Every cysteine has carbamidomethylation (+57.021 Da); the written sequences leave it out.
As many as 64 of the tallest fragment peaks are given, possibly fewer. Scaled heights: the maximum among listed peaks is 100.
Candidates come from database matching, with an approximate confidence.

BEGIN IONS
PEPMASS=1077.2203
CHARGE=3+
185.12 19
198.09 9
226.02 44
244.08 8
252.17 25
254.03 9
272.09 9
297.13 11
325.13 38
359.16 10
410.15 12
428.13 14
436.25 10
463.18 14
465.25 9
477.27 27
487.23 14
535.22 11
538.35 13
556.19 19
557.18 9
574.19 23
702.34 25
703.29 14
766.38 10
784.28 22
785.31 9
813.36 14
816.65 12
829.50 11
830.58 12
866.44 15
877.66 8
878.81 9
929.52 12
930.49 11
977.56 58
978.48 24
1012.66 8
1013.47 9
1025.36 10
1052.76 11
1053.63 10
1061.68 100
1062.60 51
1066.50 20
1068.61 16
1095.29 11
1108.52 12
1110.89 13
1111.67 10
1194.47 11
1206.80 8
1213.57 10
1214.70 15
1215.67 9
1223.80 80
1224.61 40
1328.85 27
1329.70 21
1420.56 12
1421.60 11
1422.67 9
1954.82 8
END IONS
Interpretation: SPSSSQPLPQVPAPAQSQTQFHVQPQPQPK[Label:13C(6)15N(2)] (confidence 0.99)
PTMs: a heavy SILAC label on K30; Theoretical neutral mass: 3228.6407 Da; Intensity explained: 55%
Interpreted peaks:
m/z 185.12: b2
m/z 244.08: a3
m/z 252.17: y2
m/z 254.03: b3-H2O
m/z 272.09: b3
m/z 359.16: b4
m/z 428.13: b5-H2O
m/z 465.25: y8²⁺
m/z 477.27: y4
m/z 556.19: b6-H2O
m/z 574.19: b6
m/z 702.34: y6
m/z 703.29: y6 M+1
m/z 766.38: b8-H2O
m/z 784.28: b8
m/z 785.31: b8 M+1
m/z 813.36: y7-NH3
m/z 829.50: y14²⁺
m/z 830.58: b17²⁺
m/z 929.52: y8
m/z 977.56: y17²⁺
m/z 1013.47: y18²⁺
m/z 1061.68: y19²⁺
m/z 1066.50: y9
m/z 1108.52: b11
m/z 1110.89: y20²⁺
m/z 1213.57: y10
m/z 1214.70: y22-H2O²⁺
m/z 1223.80: y22²⁺
m/z 1328.85: y24²⁺

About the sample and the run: The origin of the sample is Homo sapiens. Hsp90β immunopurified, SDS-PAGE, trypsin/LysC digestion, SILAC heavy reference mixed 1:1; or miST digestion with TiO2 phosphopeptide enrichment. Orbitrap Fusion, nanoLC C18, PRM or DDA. Which instrument? Orbitrap Fusion. Expect fragment mass errors of up to 0.5 m/z.